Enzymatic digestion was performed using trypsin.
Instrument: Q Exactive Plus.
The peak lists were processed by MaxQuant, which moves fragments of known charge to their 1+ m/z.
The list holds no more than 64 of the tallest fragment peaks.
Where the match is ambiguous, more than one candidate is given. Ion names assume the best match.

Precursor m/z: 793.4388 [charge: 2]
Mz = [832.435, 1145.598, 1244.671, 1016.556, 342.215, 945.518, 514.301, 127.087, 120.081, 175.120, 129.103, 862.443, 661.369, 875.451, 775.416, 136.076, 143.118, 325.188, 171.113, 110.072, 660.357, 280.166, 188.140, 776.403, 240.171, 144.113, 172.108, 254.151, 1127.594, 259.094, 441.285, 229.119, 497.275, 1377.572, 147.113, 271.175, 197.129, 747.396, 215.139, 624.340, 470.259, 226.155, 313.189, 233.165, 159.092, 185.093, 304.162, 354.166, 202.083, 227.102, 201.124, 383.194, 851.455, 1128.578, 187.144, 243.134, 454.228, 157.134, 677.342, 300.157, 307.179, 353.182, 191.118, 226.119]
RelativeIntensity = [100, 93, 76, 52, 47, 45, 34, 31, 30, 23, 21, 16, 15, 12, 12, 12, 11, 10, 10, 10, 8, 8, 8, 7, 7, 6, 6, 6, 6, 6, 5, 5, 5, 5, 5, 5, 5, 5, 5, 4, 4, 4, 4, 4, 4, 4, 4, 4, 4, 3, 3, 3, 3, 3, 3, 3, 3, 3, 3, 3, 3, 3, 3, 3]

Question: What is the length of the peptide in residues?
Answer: 14 amino acid residues.

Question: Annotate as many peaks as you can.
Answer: y1 +R (175.120); y2 +E (304.162); y4 +PI (514.301); y5 +F (661.369); y6 +N (775.416); y7 +G (832.435); y8 +L (945.518); y9 +A (1016.556); y10 +E (1145.598); y11 +V (1244.671); b2 +GI (171.113); b3 +K[Carbamyl] (342.215); b4 +V (441.285); y4-NH3 (497.275); y10-H2O (1127.594); y10-NH3 (1128.578); b3-NH3 (325.188); b6-NH3 (624.340); a2 (143.118); int. VE-CO (201.124); int. IE-CO (215.139); int. VE (229.119); int. IE (243.134); int. K[Carbamyl]V (271.175); int. VEA (300.157); Imm-F (120.081)

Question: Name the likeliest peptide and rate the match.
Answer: GIK[Carbamyl]VEALGNFPIER
ID confidence: probable, 90%

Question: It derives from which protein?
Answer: Succinate dehydrogenase iron-sulfur subunit (DM877_09615, A0A411IY15), residues 88 to 101 (not unique: other genes encoding it, 6).

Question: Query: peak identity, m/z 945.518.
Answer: The ion y8 accounts for m/z 945.518: the last 8 residues (LGNFPIER), charge 1+.

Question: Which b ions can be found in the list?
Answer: b2, b3 and b4.

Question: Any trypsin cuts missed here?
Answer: Missed cleavages: none.